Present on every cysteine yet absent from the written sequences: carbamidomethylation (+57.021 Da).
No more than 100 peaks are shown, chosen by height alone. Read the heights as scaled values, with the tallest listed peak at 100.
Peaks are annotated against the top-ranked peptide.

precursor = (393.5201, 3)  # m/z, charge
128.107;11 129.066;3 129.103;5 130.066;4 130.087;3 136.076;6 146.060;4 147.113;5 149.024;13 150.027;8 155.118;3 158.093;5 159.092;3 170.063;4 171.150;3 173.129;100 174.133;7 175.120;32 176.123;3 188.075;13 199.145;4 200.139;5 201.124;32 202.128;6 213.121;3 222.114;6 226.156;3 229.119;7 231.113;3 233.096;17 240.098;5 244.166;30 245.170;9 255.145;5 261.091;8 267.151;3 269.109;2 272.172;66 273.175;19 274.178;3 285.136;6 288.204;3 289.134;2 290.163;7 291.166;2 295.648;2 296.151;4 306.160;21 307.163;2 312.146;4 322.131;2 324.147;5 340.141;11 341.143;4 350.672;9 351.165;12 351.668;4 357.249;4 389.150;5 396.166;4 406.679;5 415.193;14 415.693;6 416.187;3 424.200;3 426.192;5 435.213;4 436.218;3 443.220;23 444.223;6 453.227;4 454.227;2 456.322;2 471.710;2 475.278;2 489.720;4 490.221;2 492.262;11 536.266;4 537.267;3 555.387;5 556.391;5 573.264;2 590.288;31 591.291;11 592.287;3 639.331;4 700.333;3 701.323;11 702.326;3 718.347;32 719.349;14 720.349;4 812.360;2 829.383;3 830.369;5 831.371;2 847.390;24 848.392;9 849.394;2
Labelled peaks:
175.120	y1 +R
306.160	y2 +M
443.220	y3 +H
222.114	y3^2+
590.288	y4 +F
295.648	y4^2+
718.347	y5 +Q
847.390	y6 +E
424.200	y6^2+
489.720	y7^2+ +M
201.124	b2 +SI
158.093	y1-17
289.134	y2-17
426.192	y3-17
573.264	y4-17
701.323	y5-17
351.165	y5-17^2+
829.383	y6-18
830.369	y6-17
415.193	y6-18^2+
173.129	a2
233.096	int(ME-28)
261.091	int(ME)
269.109	int(HM)
285.136	int(FH)
389.150	int(MEQ)
174.133	a2 M+1
176.123	y1 M+1
202.128	b2 M+1
307.163	y2 M+1
351.668	y5-17^2+ M+1
415.693	y6-18^2+ M+1
444.223	y3 M+1
490.221	y7^2+ M+1
591.291	y4 M+1
702.326	y5-17 M+1
719.349	y5 M+1
720.349	y5 M+2
831.371	y6-17 M+1
848.392	y6 M+1
849.394	y6 M+2
ID: SIMEQFHMR (99%)
Calculated mass: 1177.5372 Da
Share of listed intensity explained: 57%
Residues whose order the peaks leave open: S1-I2

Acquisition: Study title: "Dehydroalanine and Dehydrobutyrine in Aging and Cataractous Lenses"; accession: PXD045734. Sample source (organism): Homo sapiens. Sample details: material: lens fiber cells; extract: urea-insoluble fraction. The proteins were cleaved with trypsin. Precursors were fragmented using HCD; instrument: Q Exactive.